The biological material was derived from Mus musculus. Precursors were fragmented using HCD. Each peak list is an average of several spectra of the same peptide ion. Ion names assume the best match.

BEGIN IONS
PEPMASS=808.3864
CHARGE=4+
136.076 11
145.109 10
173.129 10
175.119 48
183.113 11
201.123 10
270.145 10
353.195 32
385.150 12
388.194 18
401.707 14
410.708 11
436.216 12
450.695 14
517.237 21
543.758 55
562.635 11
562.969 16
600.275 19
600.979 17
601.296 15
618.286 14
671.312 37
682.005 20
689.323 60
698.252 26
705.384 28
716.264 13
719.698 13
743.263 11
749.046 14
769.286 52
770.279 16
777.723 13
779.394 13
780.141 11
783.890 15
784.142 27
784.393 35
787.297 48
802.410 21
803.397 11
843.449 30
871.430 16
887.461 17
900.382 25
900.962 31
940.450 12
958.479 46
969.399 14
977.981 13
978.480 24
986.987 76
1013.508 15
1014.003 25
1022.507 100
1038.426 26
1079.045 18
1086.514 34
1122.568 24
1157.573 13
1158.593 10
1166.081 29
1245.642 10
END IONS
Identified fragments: 175.119 -> y1; 705.384 -> y5; 353.195 -> y5 2+; 410.708 -> y6 2+; 1086.514 -> y8; 543.758 -> y8 2+; 843.449 -> y12 2+; 562.635 -> y12 3+; 900.962 -> y13 2+; 600.979 -> y13 3+; 958.479 -> y14 2+; 986.987 -> y15 2+; 1022.507 -> y16 2+; 682.005 -> y16 3+; 1079.045 -> y17 2+; 719.698 -> y17 3+; 1122.568 -> y18 2+; 1166.081 -> y19 2+; 777.723 -> y19 3+; 716.264 -> b5; 787.297 -> b6; 900.382 -> b7; 401.707 -> y6-H2O 2+; 977.981 -> y15-H2O 2+; 978.480 -> y15-NH3 2+; 1013.508 -> y16-H2O 2+; 1157.573 -> y19-NH3 2+; 388.194 -> b3-H3PO4; 517.237 -> b4-H3PO4; 618.286 -> b5-H3PO4; 698.252 -> b5-H2O; 689.323 -> b6-H3PO4; 769.286 -> b6-H2O; 802.410 -> b7-H3PO4; 969.399 -> b8-H2O; 783.890 -> prec-H3PO4 4+; 173.129 -> internal LS-CO; 183.113 -> internal LS-H2O; 201.123 -> internal LS; 145.109 -> whole tag; 562.969 -> y12 3+ M+1; 770.279 -> b6-H2O M+1; 784.142 -> prec-H3PO4 4+ M+1; 784.393 -> prec-H3PO4 4+ M+2; 1014.003 -> y16-H2O 2+ M+1
Peptide matches:
1. (+144.10)-S(+79.97)SSETALSSLAGDDIVK(+144.10)DHEDTC(+57.02)IRR, probability 40%
2. (+144.10)-SSS(+79.97)ETALSSLAGDDIVK(+144.10)DHEDTC(+57.02)IRR, probability 30%
3. (+144.10)-SS(+79.97)SETALSSLAGDDIVK(+144.10)DHEDTC(+57.02)IRR, probability 30%
The site of the modification is ambiguous.
Protein: Cerebellar degeneration-related protein 2 (Cdr2, P97817); Species: Mus musculus